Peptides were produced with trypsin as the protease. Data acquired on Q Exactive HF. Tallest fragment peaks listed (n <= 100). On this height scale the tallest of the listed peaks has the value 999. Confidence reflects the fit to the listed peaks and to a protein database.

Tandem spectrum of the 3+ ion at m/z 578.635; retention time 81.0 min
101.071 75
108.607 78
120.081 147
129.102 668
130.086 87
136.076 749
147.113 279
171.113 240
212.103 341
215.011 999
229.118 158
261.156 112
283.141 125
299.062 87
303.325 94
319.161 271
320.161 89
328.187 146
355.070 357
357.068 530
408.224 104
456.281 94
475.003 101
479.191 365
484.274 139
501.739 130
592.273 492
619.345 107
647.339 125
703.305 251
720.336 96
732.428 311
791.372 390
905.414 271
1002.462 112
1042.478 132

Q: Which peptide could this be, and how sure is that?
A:
1) IKVEVYPNAQLC(+57.02)GDK (0.99)

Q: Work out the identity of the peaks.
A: immonium Q 101.071, y1-H2O 129.102, y1-NH3 130.086, immonium Y 136.076, y1 147.113, internal PN 212.103, internal VE 229.118, internal PNA 283.141, y3 319.161, internal VEV 328.187, internal KVEV 456.281, y4 479.191, y9++ 501.739, y5 592.273, b11-H2O++ 619.345, y6-NH3 703.305, y6 720.336, b6 732.428, y7 791.372, y8 905.414, y9 1002.462

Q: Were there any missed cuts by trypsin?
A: Uncut after K2; total 1.